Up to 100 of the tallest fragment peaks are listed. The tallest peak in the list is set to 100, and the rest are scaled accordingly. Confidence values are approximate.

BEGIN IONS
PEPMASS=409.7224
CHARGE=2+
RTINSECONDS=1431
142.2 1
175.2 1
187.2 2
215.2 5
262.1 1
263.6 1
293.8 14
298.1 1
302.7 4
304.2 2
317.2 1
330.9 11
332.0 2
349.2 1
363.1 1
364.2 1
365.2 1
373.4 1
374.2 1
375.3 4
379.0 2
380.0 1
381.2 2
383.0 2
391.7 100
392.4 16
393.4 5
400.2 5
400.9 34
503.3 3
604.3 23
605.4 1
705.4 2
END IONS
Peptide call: LTTQAER (0.60) or DVTAKER (0.35)
Fragment ions for the first candidate: 175.2 y1; 187.2 a2; 215.2 b2; 293.8 y5-H2O^2; 302.7 y5^2; 304.2 y2; 375.3 y3; 400.9 precursor-H2O^2; 503.3 y4; 604.3 y5; 605.4 y5 isotope

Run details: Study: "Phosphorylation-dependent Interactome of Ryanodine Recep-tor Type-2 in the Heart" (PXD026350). This one is from Mus musculus. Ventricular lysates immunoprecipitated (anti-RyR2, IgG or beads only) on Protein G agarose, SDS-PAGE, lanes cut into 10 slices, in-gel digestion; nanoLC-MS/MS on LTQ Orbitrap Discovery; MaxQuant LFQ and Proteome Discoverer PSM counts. The sample: material: heart ventricle lysate; treatment: IgG isotype control antibody. Proteins were proteolysed with trypsin. Fragmentation: CID; instrument: LTQ Orbitrap Discovery. Fragment m/z values are accurate only to about 0.5.